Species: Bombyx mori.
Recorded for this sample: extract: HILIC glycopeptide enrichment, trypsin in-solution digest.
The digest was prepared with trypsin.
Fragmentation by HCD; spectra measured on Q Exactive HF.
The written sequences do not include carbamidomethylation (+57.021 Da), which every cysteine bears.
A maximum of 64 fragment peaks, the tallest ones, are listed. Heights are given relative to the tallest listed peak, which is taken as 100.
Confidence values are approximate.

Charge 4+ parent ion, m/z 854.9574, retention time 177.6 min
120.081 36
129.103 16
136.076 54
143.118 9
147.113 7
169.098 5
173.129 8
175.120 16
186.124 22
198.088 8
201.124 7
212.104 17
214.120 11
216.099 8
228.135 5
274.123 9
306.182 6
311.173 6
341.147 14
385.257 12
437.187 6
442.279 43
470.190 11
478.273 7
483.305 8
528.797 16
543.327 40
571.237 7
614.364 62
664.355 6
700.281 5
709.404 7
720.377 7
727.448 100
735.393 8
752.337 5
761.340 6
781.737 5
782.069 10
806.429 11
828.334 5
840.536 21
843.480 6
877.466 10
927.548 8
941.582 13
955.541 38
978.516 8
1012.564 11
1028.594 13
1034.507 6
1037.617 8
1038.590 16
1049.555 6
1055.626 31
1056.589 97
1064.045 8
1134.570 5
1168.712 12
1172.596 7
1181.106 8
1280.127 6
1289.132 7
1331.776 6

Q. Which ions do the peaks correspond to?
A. y(1) +R (175.120), y(3) +PI (385.257), y(4) +G (442.279), y(5) +T (543.327), y(6) +A (614.364), y(7) +L (727.448), y(8) +I (840.536), y(9) +T (941.582), y(10) +N (1055.626), y(11) +I (1168.712), y(12) +Y (1331.776), y(21) 2+ (1181.106), b(2) +NV (214.120), b(4) +IR (483.305), b(6) +PE (709.404), b(8) +FV (955.541), b(8) 2+ (478.273), b(9) +T (1056.589), b(9) 2+ (528.797), b(22) 2+ (1289.132), y(10)-H2O (1037.617), b(18)-H2O 2+ (1034.507), b(22)-H2O 2+ (1280.127), a(2) (186.124), a(8) (927.548), a(9) (1028.594), int VT-CO (173.129), int NT-H2O (198.088), int VT (201.124), int PN (212.104), int NT (216.099), int IN (228.135), int PNE (341.147), int PNEE (470.190), int PNEET (571.237), int PNEETE (700.281), Imm-F (120.081), Imm-Y (136.076)

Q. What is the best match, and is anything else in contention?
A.
1. NVIRPEFVTPNEETEQTTYINTILATGPIR (almost certain, 99%)
Likely interfering peptide: LCYVALDFEQEM(ox)ATAAASTSLEK, charge 3, m/z 855.41; its peaks: y(1) (147.113), b(2) (274.123), b(3) (437.187), y(6) (664.355), b(6) (720.377), y(7) (735.393), y(8) (806.429), y(9) (877.466), y(10) (978.516), y(11) (1049.555)